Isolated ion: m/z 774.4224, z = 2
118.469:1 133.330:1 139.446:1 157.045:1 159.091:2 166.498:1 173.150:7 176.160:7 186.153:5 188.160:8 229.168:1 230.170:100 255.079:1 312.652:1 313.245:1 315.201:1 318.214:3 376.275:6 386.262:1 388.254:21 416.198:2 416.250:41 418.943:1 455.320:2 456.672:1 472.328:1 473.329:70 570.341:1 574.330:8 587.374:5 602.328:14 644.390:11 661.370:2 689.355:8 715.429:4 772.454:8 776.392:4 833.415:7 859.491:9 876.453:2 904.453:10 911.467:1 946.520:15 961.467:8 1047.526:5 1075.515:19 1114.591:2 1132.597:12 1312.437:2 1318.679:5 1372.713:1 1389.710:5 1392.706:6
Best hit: [+229.1629]-WWSSGAGNPK[+229.1629] (0.99)
PTMs: a TMT 6/10/11-plex tag on the N-terminus and a TMT 6/10/11-plex tag on K10
Calculated monoisotopic mass: 1546.8298 Da
Error: +0.3 ppm
Matched intensity: 85%
Cleavages seen: 9 of 9
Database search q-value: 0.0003
Source protein: Acyl-CoA dehydrogenase family member 11 (ACAD11, Q709F0)
Labelled peaks:
118.469 1 unknown
133.330 1 unknown
139.446 1 unknown
157.045 1 unknown
159.091 2 imm(W)
166.498 1 unknown
173.150 7 unknown
176.160 7 unknown
186.153 5 unknown
188.160 8 unknown
229.168 1 unknown
230.170 100 tag ion
255.079 1 unknown
312.652 1 unknown
313.245 1 unknown
315.201 1 unknown
318.214 3 unknown
376.275 6 y1
386.262 1 unknown
388.254 21 a1
416.198 2 unknown
416.250 41 b1
418.943 1 unknown
455.320 2 y2-H2O
456.672 1 unknown
472.328 1 unknown
473.329 70 y2
570.341 1 y3-NH3
574.330 8 a2
587.374 5 y3
602.328 14 b2
644.390 11 y4
661.370 2 a3
689.355 8 b3
715.429 4 y5
772.454 8 y6
776.392 4 b4
833.415 7 b5
859.491 9 y7
876.453 2 a6
904.453 10 b6
911.467 1 unknown
946.520 15 y8
961.467 8 b7
1047.526 5 a8
1075.515 19 b8
1114.591 2 y9-H2O
1132.597 12 y9
1312.437 2 unknown
1318.679 5 unknown
1372.713 1 unknown
1389.710 5 unknown
1392.706 6 unknown

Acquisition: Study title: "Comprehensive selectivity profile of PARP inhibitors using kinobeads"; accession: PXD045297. Species: Homo sapiens. The sample: material: lysate mix of HEK293, K-562, HepG2 cells and placenta; method: kinobeads pull-down, TMT labelled. The peptides result from digestion with trypsin.